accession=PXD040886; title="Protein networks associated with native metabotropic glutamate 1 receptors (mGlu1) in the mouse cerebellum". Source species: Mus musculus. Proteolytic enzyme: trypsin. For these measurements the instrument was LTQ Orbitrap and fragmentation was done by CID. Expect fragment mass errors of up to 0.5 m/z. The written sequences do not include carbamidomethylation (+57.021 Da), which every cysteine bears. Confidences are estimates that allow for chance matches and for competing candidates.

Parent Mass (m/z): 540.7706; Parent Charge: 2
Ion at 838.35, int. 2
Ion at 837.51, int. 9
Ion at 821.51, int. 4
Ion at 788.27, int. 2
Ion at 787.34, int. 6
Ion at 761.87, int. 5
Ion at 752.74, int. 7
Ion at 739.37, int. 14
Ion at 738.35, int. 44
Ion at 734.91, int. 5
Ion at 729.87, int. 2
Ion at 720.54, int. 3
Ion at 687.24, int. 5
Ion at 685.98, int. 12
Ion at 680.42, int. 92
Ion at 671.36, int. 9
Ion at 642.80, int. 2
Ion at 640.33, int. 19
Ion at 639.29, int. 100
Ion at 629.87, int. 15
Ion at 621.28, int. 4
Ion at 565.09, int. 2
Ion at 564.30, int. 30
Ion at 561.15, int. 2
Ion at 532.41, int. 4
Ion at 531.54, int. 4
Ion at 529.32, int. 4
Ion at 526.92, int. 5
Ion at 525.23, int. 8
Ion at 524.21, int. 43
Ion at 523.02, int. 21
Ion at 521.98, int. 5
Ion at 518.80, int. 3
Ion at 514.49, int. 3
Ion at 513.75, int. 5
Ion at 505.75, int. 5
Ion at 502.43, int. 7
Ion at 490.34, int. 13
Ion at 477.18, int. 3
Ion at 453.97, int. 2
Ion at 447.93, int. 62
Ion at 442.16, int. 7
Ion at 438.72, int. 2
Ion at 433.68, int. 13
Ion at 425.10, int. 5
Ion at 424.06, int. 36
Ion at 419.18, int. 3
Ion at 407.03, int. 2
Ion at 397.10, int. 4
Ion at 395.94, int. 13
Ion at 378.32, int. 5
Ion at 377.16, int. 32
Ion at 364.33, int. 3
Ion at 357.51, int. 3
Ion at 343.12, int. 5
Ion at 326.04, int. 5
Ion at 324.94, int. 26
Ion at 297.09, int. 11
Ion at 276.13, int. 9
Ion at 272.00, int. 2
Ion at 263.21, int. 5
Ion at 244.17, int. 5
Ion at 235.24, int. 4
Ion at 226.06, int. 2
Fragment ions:
- b2-H2O, 226.06
- b2, 244.17
- y2, 276.13
- b3, 343.12
- y3, 377.16
- y3 M+1, 378.32
- b4, 442.16
- y4, 524.21
- y4 M+1, 525.23
- y5-H2O, 621.28
- y5, 639.29
- y5 M+1, 640.33
- b6-NH3, 687.24
- y6, 738.35
- y6 M+1, 739.37
- b7-H2O, 787.34
- y7, 837.51
- y7 M+1, 838.35
Candidate: ENVVDFTTR
How sure: near certain
Lower-ranked matches: none close
Calculated mass: 1079.5247 Da; Error: +1.8 ppm; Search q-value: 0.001; From protein: Glutamate receptor ionotropic, delta-2 (Grid2, Q61625)